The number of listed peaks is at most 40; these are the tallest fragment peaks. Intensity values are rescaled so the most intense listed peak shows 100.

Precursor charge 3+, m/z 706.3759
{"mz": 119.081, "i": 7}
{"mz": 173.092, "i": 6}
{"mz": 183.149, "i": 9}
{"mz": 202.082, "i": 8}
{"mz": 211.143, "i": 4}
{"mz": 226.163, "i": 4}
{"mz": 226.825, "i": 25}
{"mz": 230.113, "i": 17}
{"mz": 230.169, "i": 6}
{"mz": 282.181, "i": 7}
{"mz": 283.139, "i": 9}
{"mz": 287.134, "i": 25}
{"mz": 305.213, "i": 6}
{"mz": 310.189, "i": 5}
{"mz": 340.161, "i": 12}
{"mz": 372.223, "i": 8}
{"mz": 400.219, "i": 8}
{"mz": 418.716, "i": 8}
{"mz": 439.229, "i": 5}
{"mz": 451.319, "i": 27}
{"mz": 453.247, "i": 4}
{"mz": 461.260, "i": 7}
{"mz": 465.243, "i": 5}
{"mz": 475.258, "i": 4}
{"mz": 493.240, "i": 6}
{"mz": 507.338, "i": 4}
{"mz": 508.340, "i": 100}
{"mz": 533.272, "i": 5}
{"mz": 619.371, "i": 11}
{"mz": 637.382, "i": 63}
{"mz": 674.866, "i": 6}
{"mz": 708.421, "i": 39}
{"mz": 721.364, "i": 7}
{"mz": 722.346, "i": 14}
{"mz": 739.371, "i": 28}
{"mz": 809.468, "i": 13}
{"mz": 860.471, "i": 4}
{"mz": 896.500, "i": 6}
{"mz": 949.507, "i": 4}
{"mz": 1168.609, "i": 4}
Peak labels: 451.319: y1 +K(+304.21), 226.163: y1^2, 508.340: y2 +G, 637.382: y3 +E, 708.421: y4 +A, 809.468: y5 +T, 896.500: y6 +S, 1168.609: y9 +ASN, 230.113: b2 +TQ, 287.134: b3 +G, 400.219: b4 +L, 739.371: b8, 949.507: b10 +PI, 619.371: y3-18, 310.189: y3-18^2, 439.229: b5-18, 721.364: b8-18, 722.346: b8-17, 372.223: a4, 173.092: int. TA, 183.149: int. PI-28, 202.082: int. SN, 211.143: int. PI, 282.181: int. PIA, 283.139: int. PAN, 340.161: int. GPAN, 305.213: cleaved tag
Interpretation: TQGLGPANPIASNSTAEGK(+304.21) (0.99)
Modified residues: a TMTpro tag on K19; Chemical formula: C83[13C]7H150N24[15N]2O32; Share of listed intensity explained: 83%; Residues whose order the peaks leave open: T1-Q2, G5-N8, P9-I10, A11-N13

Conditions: Digested with trypsin. Which instrument? Orbitrap Fusion Lumos.